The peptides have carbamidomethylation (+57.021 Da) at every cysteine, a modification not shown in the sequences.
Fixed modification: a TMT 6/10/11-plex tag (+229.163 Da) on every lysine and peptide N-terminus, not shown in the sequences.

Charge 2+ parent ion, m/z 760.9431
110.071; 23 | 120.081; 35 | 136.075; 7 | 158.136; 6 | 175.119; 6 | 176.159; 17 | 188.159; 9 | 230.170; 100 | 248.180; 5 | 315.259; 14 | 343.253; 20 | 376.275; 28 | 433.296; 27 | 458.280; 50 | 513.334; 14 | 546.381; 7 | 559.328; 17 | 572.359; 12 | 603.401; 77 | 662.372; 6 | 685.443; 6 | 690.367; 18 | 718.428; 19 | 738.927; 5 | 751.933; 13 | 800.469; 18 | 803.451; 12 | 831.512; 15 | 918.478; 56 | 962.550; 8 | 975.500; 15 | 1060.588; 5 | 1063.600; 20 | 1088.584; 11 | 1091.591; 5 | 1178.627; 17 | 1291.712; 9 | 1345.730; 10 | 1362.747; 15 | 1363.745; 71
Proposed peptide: LDTMLDGLGK (confidence 0.99)
Precursor mass error: +2.0 ppm; Cleavages seen: 9 of 9; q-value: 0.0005; Protein: COMM domain-containing protein (NEMVEDRAFT_v1g121194, A7SK29); Location: 120-129; Taxon: Nematostella vectensis; Order not shown by the fragments: none
Ion assignments: 230.170 tag ion, 315.259 a1, 343.253 b1, 376.275 y1, 433.296 y2, 458.280 b2, 546.381 y3, 559.328 b3, 603.401 y4, 662.372 a4, 690.367 b4, 718.428 y5, 751.933 precursor-H2O^2, 803.451 b5, 831.512 y6, 918.478 b6, 962.550 y7, 975.500 b7, 1060.588 a8, 1063.600 y8, 1088.584 b8, 1178.627 y9

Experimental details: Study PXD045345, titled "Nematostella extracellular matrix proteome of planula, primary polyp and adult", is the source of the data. The biological material was derived from Nematostella vectensis. Sample conditions: material: decellularized mesoglea (extracellular matrix). Digestion protease: trypsin. Spectra were acquired on Q Exactive.